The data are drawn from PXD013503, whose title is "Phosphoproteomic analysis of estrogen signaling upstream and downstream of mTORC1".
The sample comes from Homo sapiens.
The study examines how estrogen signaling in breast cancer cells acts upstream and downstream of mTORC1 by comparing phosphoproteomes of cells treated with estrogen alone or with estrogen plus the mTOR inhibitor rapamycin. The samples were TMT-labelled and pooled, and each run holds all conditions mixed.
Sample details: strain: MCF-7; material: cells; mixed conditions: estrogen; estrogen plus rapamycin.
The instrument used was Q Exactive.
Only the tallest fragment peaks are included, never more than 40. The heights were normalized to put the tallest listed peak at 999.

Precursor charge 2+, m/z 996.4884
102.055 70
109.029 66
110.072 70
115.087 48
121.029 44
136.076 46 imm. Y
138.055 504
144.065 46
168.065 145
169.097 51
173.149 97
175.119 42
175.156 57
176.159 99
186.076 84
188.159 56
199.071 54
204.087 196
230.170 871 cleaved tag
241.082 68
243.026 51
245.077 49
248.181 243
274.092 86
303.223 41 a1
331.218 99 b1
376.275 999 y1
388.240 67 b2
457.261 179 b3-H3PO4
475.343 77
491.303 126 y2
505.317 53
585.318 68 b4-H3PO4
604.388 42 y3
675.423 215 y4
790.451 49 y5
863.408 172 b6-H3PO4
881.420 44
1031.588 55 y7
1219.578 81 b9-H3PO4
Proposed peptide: (+229.16)-TGS(+79.97)QYDIQDAIDK(+229.16) (confident)
Error: -1.6 ppm
Matched intensity: 56%
Bonds covered: 8 of 12
Neutral mass: 1990.962 Da
Order taken from the database: S3-D6, I7-Q8